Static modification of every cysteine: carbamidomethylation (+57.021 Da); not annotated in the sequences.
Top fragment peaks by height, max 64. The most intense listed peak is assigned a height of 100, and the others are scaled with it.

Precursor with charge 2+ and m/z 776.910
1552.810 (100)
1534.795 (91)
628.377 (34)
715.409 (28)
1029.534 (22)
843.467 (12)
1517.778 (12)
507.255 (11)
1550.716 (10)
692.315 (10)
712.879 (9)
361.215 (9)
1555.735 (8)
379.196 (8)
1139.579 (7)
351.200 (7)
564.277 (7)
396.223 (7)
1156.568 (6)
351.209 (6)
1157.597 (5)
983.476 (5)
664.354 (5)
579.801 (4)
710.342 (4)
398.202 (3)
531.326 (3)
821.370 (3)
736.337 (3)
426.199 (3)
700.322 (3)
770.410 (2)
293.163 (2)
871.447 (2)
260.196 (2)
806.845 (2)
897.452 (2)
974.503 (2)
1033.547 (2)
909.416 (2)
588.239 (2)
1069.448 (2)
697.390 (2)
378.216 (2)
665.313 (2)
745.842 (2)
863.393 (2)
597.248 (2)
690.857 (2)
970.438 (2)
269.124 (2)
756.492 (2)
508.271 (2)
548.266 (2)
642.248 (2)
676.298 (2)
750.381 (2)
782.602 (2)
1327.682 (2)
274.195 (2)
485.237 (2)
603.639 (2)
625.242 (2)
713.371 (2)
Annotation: y2 +IK (260.196), y4 +DR (531.326), y5 +P (628.377), y7 +TN (843.467), b6 (710.342), prec (1552.810)
Peptide call: YGNVIYTNPDRIK
Estimated probability: 0.90
PTMs: none
Molecular formula: C70H109N19O21
Explained intensity: 31%
Backbone bonds with an ion: 4 of 12
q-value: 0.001
From protein: Adenylate kinase and related kinase-like protein (Fjoh_3248, A5FEV5)
Location: 108-120

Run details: The origin of the sample is Flavobacterium johnsoniae. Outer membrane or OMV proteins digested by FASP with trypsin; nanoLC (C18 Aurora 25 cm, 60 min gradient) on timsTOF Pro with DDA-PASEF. Conditions of this sample: medium: CYE medium. Proteins were proteolysed with trypsin. Spectrometer: timsTOF Pro.